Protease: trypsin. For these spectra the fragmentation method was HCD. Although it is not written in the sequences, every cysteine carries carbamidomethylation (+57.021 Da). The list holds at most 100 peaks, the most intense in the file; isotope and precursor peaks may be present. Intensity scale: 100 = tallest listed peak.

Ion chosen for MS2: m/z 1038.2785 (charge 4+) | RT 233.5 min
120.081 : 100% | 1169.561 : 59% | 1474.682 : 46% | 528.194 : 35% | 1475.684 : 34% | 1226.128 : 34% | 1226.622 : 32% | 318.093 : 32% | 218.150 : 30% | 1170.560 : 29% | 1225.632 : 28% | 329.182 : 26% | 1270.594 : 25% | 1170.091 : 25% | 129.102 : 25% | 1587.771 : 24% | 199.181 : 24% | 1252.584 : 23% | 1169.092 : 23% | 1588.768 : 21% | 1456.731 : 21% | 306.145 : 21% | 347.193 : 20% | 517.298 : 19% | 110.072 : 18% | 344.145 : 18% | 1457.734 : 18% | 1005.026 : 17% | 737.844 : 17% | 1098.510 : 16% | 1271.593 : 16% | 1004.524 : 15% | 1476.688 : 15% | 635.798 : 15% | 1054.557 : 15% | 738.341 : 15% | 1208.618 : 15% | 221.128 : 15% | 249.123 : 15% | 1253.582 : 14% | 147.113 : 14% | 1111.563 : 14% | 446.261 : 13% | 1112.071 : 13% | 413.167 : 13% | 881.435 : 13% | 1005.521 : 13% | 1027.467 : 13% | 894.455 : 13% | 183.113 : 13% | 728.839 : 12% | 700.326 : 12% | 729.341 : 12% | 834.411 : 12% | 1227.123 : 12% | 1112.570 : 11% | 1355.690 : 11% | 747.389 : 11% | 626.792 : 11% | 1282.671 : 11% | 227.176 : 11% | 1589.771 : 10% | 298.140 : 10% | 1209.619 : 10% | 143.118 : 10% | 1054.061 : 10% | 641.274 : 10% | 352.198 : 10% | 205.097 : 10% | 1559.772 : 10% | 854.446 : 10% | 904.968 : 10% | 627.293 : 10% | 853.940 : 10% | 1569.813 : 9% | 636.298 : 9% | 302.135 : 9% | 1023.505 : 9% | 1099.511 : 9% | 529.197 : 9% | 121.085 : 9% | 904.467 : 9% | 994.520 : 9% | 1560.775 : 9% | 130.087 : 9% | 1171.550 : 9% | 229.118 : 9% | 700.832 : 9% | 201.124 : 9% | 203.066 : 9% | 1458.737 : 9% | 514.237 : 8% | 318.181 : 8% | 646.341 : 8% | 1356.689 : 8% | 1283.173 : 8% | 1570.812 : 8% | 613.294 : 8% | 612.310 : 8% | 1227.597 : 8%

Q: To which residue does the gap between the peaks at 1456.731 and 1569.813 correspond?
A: The step is 113.082; leucine or isoleucine (L/I) has residue mass 113.084 and matches it.

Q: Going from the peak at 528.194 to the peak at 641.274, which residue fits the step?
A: Gap 113.080: leucine or isoleucine (L/I), residue mass 113.084.

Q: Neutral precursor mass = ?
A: Take the m/z, subtract 1.00728, multiply what remains by 4, and you get 4149.085 Da.

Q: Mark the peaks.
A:
y1 147.113
y2 218.150
y3 347.193
y4 446.261
y5 517.298
y6 646.341
y7 747.389
y8 894.455
y9 1023.505
y11 1208.618
y12 1355.690
y13 1456.731
y14 1569.813
y15++ 853.940
y16++ 904.467
y18++ 1004.524
y19++ 1054.061
y20++ 1111.563
y21++ 1169.092
y22++ 1225.632
y27+++ 994.520
b3 298.140
b4 413.167
b5 528.194
b6 641.274
b9 1027.467
b9++ 514.237
b10 1098.510
b12 1270.594
b12++ 635.798
b14 1474.682
b14++ 737.844
b15 1587.771
y1-H2O 129.102
y1-NH3 130.087
y2-NH3 201.124
y3-H2O 329.182
b12-H2O 1252.584
b12-H2O++ 626.792
b13-H2O++ 700.326
b14-H2O++ 728.839
a2 183.113
a15 1559.772
int. LI-CO 199.181
int. SD 203.066
int. FG 205.097
int. TF-CO 221.128
int. LI 227.176
int. DL 229.118
int. TF 249.123
int. VSD 302.135
int. TFG 306.145
int. SDD 318.093
int. FGL 318.181
int. DDL 344.145
int. LTH 352.198
imm. H 110.072
imm. F 120.081
imm. F M+1 121.085
b5 M+1 529.197
b12-H2O++ M+1 627.293
b12++ M+1 636.298
b13-H2O++ M+1 700.832
b14-H2O++ M+1 729.341
b14++ M+1 738.341
y15++ M+1 854.446
y16++ M+1 904.968
y18++ M+1 1005.026
y18++ M+2 1005.521
y19++ M+1 1054.557
b10 M+1 1099.511
y20++ M+1 1112.071
y20++ M+2 1112.570
y11 M+1 1209.619
y22++ M+1 1226.128
y22++ M+2 1226.622
y22++ M+3 1227.123
b12-H2O M+1 1253.582
b12 M+1 1271.593
y12 M+1 1356.689
y13 M+1 1457.734
y13 M+2 1458.737
b14 M+1 1475.684
b14 M+2 1476.688
a15 M+1 1560.775
y14 M+1 1570.812
b15 M+1 1588.768
b15 M+2 1589.771

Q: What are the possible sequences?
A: {"[Gln->pyro-Glu]-QVSDDLTERAATFGLILDDVSLTHLTFGKEFTEAVEAK": 0.99}